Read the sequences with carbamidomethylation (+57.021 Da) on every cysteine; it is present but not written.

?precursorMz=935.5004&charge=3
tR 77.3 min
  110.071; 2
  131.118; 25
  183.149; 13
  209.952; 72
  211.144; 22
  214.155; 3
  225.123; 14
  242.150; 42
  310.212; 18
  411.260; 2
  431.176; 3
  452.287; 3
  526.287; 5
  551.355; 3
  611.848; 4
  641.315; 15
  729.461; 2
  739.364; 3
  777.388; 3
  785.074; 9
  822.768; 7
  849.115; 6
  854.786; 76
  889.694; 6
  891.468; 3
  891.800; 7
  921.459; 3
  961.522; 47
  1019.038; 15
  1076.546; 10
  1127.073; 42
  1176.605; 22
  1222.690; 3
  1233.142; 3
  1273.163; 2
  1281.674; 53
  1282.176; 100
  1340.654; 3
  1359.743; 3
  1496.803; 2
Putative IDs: {"LQPLVTDDPTQVHHHQEVILVQTR via the M+1 peak": "probable, 90%"}
Modifications: none | Chemical formula: C123H199N37O38 | Monoisotopic mass: 2802.4777 Da | Cleavages seen: 11 of 23 | Protein match: Transcriptional repressor protein YY1 (YY1, P25490) | Species: Homo sapiens
Fragment assignments: y(22)++ M+1 1282.176, y(22)+++ 854.786, y(22)++ 1281.674, y(16)++ 961.522, b(2) 242.150, y(19)++ 1127.073, y(20)++ 1176.605, int(PL) 211.144, int(PLV) 310.212, int(PLVTDD) 641.315, y(17)++ 1019.038, b(2)-NH3 225.123, int(PL-CO) 183.149, y(18)++ 1076.546, int(PLVTD) 526.287, y(10)++ 611.848, y(10) 1222.690, b(4) 452.287, a(2) 214.155, y(11) 1359.743, b(5) 551.355, y(21)++ 1233.142, int(VTDD) 431.176, y(22)-NH3++ 1273.163, immonium H 110.071, y(12) 1496.803, y(6) 729.461, int(PLVT) 411.260

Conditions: Organism(s): Homo sapiens. The sample: strain: U2OS; material: cells; extract: SUMO-modified peptides enriched; method: Q Exactive HF, unfractionated; fraction: unfractionated. Fragmentation method: HCD.